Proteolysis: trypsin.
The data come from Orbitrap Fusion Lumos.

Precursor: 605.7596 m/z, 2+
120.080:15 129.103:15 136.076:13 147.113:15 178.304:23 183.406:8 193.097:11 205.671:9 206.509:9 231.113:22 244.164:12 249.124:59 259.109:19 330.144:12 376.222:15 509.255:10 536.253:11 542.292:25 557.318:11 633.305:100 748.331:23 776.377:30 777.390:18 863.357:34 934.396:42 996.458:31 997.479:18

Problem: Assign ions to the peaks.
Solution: 120.080 is immonium F | 129.103 is y1-H2O | 147.113 is y1 | 249.124 is a2 | 259.109 is b2-H2O | 330.144 is b3-H2O | 376.222 is y4 | 536.253 is y5 | 633.305 is y6 | 748.331 is y7 | 863.357 is y8 | 934.396 is y9

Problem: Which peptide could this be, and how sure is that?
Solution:
* EFADDPC(+57.02)ASAK, 99%

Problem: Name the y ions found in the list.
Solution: y1, y4, y5, y6, y7, y8 and y9.